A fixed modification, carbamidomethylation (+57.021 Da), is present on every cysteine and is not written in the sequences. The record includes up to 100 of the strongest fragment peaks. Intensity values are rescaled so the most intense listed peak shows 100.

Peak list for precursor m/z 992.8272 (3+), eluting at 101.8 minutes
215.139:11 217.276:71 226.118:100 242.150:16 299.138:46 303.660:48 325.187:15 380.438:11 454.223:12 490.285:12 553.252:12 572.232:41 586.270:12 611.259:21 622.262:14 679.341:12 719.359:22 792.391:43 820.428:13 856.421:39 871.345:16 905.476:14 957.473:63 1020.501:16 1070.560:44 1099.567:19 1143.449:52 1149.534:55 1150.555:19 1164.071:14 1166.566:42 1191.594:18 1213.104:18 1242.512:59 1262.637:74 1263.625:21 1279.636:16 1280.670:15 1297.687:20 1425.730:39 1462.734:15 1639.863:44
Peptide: YYPQVENSENITIQNLLTHTSGLADR (90%)
PTMs: none | Theoretical neutral mass: 2975.4625 Da | Matched intensity: 32% | Bond coverage: 8 of 25 | Species: Streptococcus mutans | Precursor neutral mass: 2975.460 Da | Order not shown by the fragments: Y1-Q4, V5-I11, T12-I13, N15-L16, T20-R26
Identified fragments: [(719.359, "y(7)"), (856.421, "y(8)"), (957.473, "y(9)"), (1070.560, "y(10)"), (1297.687, "y(12)"), (1425.730, "y(13)"), (1639.863, "y(15)"), (820.428, "y(15)^2"), (1213.104, "y(22)^2"), (1280.670, "y(12)-17"), (299.138, "a(2)"), (242.150, "int. GLA"), (325.187, "int. PQV"), (454.223, "int. PQVE")]
Likely also present: MNHEVMESNAVVSSSIIEDINGMETIK, charge 3, m/z 993.14; its peaks: y(4) 490.285, b(5) 611.259, y(7) 792.391, y(9) 1020.501, b(10) 1143.449, y(10) 1149.534, b(11) 1242.512, y(13) 1462.734

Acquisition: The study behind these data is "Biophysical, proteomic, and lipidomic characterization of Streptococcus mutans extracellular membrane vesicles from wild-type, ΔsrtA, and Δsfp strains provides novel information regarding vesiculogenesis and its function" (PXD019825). The sample material stems from Streptococcus mutans serotype C. Sample conditions: material: cytoplasmic membrane; medium: Terleckyj defined medium; genotype: wild type. Digestion was done with trypsin. The spectra were recorded on Q Exactive HF.